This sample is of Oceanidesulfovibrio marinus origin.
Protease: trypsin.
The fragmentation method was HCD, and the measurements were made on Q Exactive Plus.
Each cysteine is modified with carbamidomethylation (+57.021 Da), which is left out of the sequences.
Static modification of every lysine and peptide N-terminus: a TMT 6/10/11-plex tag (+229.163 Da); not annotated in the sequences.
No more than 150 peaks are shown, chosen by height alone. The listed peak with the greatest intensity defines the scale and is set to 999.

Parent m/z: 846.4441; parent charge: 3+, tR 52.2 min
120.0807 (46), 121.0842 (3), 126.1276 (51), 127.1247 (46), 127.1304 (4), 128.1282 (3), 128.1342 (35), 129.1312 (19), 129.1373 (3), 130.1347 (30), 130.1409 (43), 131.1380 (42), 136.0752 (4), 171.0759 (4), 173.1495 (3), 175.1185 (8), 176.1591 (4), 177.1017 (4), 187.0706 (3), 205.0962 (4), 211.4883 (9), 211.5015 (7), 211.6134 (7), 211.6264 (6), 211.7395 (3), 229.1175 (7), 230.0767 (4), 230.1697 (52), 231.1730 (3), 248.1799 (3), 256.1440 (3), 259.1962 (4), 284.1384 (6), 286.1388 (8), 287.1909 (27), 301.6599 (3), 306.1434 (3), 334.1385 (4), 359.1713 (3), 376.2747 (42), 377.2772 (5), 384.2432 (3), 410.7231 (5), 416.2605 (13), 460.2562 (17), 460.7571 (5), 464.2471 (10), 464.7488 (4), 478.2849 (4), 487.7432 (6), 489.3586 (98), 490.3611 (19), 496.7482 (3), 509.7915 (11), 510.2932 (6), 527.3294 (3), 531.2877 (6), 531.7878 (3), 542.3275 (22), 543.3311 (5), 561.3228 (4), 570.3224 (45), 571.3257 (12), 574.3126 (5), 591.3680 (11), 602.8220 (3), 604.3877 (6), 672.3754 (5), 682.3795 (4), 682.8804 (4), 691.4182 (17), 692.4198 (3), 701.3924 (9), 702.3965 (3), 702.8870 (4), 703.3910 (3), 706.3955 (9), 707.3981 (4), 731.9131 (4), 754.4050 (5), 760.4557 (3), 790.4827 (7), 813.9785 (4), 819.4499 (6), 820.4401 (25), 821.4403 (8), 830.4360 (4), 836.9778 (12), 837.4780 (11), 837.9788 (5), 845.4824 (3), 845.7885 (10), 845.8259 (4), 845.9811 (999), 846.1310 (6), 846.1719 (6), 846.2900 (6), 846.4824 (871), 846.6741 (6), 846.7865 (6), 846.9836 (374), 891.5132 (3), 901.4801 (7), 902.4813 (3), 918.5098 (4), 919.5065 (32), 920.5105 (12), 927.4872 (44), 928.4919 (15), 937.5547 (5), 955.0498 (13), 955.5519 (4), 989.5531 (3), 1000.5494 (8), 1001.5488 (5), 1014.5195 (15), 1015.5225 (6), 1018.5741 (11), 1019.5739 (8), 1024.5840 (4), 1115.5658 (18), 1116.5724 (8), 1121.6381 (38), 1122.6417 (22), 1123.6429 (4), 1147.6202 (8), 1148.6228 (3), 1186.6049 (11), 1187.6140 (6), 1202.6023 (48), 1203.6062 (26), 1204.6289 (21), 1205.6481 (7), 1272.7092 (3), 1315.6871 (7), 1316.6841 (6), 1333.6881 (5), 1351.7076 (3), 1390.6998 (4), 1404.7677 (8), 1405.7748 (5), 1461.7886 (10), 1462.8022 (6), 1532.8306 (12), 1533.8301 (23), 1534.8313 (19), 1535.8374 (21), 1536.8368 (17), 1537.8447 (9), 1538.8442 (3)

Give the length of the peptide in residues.
21 residues long.

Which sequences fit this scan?
TFIN[+0.9840]NVVEGFATSPEGIDQLR
Probability: 0.95

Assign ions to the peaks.
y1 175.1185, y3 416.2605, y4 531.2877, y6 701.3924, y7 830.4360, y8 927.4872, y8 2+ 464.2471, y9 1014.5195, y10 1115.5658, y11 1186.6049, y13 1390.6998, b2 478.2849, b3 591.3680, b4 706.3955, b5 820.4401, b6 919.5065, b7 1018.5741, b8 1147.6202, b9 1204.6289, b10 1351.7076, a6 891.5132, internal-VEG 286.1388, internal-EGF 334.1385, Imm-F 120.0807, tag ion 230.1697, reporter ion 126.1276, reporter ion 127.1247, reporter ion 127.1304, reporter ion 128.1282, reporter ion 128.1342, reporter ion 129.1312, reporter ion 129.1373, reporter ion 130.1347, reporter ion 130.1409, reporter ion 131.1380, Imm-F isotope 121.0842, tag ion isotope 231.1730, y8 2+ isotope 464.7488, y6 isotope 702.3965, b4 isotope 707.3981, b5 isotope 821.4403, b6 isotope 920.5105, y8 isotope 928.4919, y9 isotope 1015.5225, b7 isotope 1019.5739, y10 isotope 1116.5724, b8 isotope 1148.6228, y11 isotope 1187.6140

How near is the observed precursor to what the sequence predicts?
+3.6 ppm, based on a calculated m/z of 846.4410.

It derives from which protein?
Phosphoenolpyruvate synthase (DQK91_06945, A0A6P1ZK04), residues 150 to 170.